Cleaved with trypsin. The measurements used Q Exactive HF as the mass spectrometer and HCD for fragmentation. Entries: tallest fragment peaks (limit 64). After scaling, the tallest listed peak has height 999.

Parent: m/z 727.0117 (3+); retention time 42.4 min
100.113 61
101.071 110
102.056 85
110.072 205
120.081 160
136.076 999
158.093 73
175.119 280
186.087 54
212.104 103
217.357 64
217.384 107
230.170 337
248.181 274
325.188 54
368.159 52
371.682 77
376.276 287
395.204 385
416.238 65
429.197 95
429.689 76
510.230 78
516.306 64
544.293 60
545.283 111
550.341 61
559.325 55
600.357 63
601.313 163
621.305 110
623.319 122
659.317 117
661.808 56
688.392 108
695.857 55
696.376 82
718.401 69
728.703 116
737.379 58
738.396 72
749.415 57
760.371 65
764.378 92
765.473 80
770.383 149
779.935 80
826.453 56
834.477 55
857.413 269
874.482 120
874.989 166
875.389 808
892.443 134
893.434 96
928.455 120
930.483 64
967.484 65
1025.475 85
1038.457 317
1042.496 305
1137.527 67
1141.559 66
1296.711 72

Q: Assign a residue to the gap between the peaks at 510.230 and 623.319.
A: A residue mass of 113.084, that of leucine or isoleucine (L/I), matches the observed gap of 113.089.

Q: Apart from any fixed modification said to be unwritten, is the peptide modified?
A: Yes, the peptide has a TMT 6/10/11-plex tag on the N-terminus.

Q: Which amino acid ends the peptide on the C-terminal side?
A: Residue: arginine (R).

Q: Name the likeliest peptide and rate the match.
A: (+229.16)-GEENTDYVNASFIDGYR (99%)

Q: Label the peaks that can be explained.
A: immonium E 102.056, immonium F 120.081, immonium Y 136.076, y1-17 158.093, y1 175.119, internal NA 186.087, tag ion 230.170, y3 395.204, b2 416.238, y4 510.230, b3 545.283, y5 623.319, b4 659.317, b5 760.371, y6 770.383, y7 857.413, b6 875.389, y8 928.455, y9-17 1025.475, b7 1038.457, y9 1042.496, b8 1137.527, y10 1141.559

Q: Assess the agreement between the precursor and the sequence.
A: The m/z calculates to 727.0096, so the error is +3.0 ppm.